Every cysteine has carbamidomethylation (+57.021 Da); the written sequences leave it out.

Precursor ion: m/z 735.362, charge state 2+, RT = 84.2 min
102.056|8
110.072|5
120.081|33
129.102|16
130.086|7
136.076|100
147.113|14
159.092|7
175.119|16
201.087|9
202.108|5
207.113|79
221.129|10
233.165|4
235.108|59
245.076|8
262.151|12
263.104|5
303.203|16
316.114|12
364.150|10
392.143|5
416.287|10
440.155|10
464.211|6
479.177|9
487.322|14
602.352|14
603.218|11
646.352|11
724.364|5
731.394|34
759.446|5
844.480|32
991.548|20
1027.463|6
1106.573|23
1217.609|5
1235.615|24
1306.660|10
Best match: YAEDFLEDALGVK (prob. 99%)
Formula: C67H100N14O23
Calculated monoisotopic mass: 1468.7086 Da
Backbone bonds with an ion: 11 of 12
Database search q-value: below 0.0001
From protein: Uncharacterized protein (Esi_0173_0067, D7FN35)
Position in protein: 124-136
Organism: Ectocarpus siliculosus
Measured neutral mass: 1468.709 Da
Order not shown by the fragments: G11-V12
Identified fragments:
ion	m/z
y1	147.113
y3	303.203
y4	416.287
y5	487.322
y6	602.352
y7	731.394
y8	844.480
y9	991.548
y10	1106.573
y11	1235.615
y12	1306.660
b2	235.108
b3	364.150
b4	479.177
y1-H2O	129.102
y1-NH3	130.086
y11-H2O	1217.609
a2	207.113
internal AE	201.087
internal ED	245.076
internal DF	263.104
internal AED	316.114
internal EDF	392.143
Imm-E	102.056
Imm-F	120.081
Imm-Y	136.076

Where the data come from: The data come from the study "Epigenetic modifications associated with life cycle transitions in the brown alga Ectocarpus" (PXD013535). In terms of species, the sample is from Ectocarpus siliculosus. Conditions of this sample: strain: Ec32; material: histones from isolated nuclei; extract: acid-extracted histones, SDS-PAGE gel band, protease digest. Protease: trypsin. Data were collected with HCD fragmentation on Q Exactive HF-X.